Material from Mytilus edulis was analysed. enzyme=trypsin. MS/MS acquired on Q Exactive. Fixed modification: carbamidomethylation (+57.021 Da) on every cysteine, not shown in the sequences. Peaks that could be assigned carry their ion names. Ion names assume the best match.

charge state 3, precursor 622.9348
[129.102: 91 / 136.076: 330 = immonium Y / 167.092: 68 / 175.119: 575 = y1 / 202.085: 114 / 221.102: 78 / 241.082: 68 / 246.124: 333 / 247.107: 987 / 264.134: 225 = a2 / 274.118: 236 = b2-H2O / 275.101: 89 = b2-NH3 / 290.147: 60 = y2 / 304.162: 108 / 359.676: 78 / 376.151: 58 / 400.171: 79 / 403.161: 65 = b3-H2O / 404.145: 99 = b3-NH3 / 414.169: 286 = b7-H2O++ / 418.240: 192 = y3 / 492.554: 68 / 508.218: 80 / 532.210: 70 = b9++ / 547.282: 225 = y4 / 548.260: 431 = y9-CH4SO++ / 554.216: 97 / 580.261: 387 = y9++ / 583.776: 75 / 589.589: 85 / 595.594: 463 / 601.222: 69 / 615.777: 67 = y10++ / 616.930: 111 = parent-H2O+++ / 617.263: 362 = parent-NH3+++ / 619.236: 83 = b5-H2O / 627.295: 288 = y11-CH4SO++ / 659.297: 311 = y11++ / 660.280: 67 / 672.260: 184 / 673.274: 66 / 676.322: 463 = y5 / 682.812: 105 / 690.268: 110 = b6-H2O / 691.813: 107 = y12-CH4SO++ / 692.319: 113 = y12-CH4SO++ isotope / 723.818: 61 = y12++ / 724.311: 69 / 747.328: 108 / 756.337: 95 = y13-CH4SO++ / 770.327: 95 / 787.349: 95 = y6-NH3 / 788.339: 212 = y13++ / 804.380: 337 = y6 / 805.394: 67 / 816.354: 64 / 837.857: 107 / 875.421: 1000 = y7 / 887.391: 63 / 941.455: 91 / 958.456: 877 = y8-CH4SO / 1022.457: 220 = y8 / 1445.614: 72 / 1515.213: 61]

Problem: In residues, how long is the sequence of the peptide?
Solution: 15 residues.

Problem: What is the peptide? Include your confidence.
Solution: QYEESAHM(ox)AQEEKDR
Match confidence: very high

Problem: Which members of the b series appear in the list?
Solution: b9.